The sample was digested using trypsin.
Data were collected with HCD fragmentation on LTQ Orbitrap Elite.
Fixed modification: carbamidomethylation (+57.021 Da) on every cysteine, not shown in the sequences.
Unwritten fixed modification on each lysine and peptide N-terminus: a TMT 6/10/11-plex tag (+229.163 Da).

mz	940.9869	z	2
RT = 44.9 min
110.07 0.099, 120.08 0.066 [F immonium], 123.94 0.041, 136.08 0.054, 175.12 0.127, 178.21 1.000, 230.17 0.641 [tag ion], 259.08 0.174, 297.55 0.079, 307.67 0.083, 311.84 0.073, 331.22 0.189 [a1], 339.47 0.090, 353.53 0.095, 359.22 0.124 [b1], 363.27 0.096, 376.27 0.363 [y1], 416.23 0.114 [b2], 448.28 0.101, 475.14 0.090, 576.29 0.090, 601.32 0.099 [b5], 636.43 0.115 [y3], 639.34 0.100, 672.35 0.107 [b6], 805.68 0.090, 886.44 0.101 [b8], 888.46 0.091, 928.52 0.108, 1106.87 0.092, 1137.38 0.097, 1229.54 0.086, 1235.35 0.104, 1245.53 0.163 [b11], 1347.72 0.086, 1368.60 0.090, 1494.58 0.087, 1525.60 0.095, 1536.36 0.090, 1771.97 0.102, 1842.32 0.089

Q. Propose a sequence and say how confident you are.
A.
* EGGAGAVDEDDFIK 0.99

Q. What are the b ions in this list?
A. b1, b2, b5, b6, b8 and b11.

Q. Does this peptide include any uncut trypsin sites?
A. Missed cleavages: none.

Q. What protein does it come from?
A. CLIP-associating protein 2 (Clasp2, Q8BRT1), residues 65 to 78.

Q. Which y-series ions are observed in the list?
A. y1 and y3.